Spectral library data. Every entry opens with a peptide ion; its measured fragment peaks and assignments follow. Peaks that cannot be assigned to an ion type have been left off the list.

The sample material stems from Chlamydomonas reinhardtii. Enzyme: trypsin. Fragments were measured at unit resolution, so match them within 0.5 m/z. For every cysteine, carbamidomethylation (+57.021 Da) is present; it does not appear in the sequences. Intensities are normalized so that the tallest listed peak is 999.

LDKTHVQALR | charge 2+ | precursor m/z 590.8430
- 175.1, 100 = y1
- 359.1, 90 = y3
- 412.6, 84 = y7(2+)
- 458.2, 264 = b4
- 467.9, 160 = y8-H2O(2+)
- 476.9, 999 = y8(2+)
- 487.2, 311 = y4
- 534.4, 328 = y9(2+)
- 568.3, 113 = y5-H2O
- 581.5, 801 = prec-H2O(2+)
- 586.3, 212 = y5
- 723.3, 593 = y6
- 724.3, 189 = y6 13C
- 822.3, 87 = b7
- 824.5, 490 = y7
- 825.4, 152 = y7 13C
- 1006.5, 166 = b9
- 1007.5, 77 = b9 13C
How sure: secure, 99%

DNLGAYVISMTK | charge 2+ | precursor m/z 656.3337
- 230.1, 324 = b2
- 343.2, 157 = b3
- 379.3, 146 = y3
- 454.2, 219 = b5-NH3
- 466.3, 683 = y4
- 467.3, 179 = y4 13C
- 471.2, 291 = b5
- 579.3, 425 = y5
- 580.4, 201 = y5 13C
- 617.4, 249 = b6-NH3
- 634.3, 149 = b6
- 647.6, 739 = prec-H2O(2+)
- 678.4, 403 = y6
- 679.4, 229 = y6 13C
- 716.5, 210 = b7-NH3
- 717.4, 115 = b7-NH3 13C
- 733.5, 152 = b7
- 841.5, 786 = y7
- 842.5, 502 = y7 13C
- 846.5, 359 = b8
- 847.5, 164 = b8 13C
- 912.6, 235 = y8
- 916.5, 117 = b9-NH3
- 933.6, 165 = b9
- 969.5, 999 = y9
- 970.6, 632 = y9 13C
- 1082.7, 216 = y10
How sure: secure, 99%

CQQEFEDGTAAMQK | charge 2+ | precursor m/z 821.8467
- 272.1, 94 = b2-NH3
- 289.0, 204 = b2
- 406.2, 347 = y3
- 417.2, 175 = b3
- 477.3, 411 = y4
- 528.2, 87 = b4-H2O
- 529.2, 240 = b4-NH3
- 546.2, 270 = b4
- 548.3, 357 = y5
- 649.3, 143 = y6
- 676.3, 130 = b5-NH3
- 693.3, 293 = b5
- 694.3, 99 = b5 13C
- 706.4, 650 = y7
- 707.4, 254 = y7 13C
- 804.5, 846 = b6-H2O or y8-NH3
- 812.8, 653 = prec-H2O(2+)
- 919.3, 103 = b7-H2O
- 932.5, 103 = y9-H2O
- 937.4, 241 = b7
- 950.5, 780 = y9
- 951.5, 279 = y9 13C
- 1077.4, 135 = b9-H2O
- 1095.5, 134 = b9
- 1096.5, 94 = b9 13C
- 1097.6, 999 = y10
- 1098.6, 377 = y10 13C
- 1148.5, 148 = b10-H2O
- 1166.5, 153 = b10
- 1219.6, 155 = b11-H2O
- 1226.6, 545 = y11
- 1227.7, 275 = y11 13C
- 1237.5, 233 = b11
- 1337.6, 175 = y12-NH3
- 1350.5, 93 = b12-H2O
- 1354.7, 583 = y12
- 1355.6, 295 = y12 13C
- 1368.6, 146 = b12
- 1496.6, 115 = b13
How sure: secure, 99%

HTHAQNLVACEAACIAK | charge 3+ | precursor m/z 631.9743
- 345.2, 194 = b6(2+)
- 401.8, 739 = b7(2+)
- 429.1, 67 = b4-H2O
- 451.3, 999 = b8(2+)
- 461.6, 117 = y8(2+)
- 486.9, 573 = b9(2+)
- 491.2, 173 = y4
- 497.3, 273 = y9(2+)
- 546.9, 83 = y10(2+)
- 562.2, 197 = y5
- 566.8, 246 = b10(2+)
- 666.9, 333 = b12(2+)
- 702.2, 180 = b13(2+)
- 762.3, 165 = y7
- 763.4, 74 = y7 13C
- 782.4, 76 = b14(2+)
- 802.2, 190 = b7
- 838.8, 143 = b15(2+)
- 874.6, 424 = b16(2+)
- 901.4, 164 = b8
- 902.3, 99 = b8 13C
- 922.4, 228 = y8
- 923.5, 144 = y8 13C
- 972.4, 81 = b9
- 993.4, 535 = y9
- 994.4, 232 = y9 13C
- 1092.5, 113 = y10
How sure: secure, 99%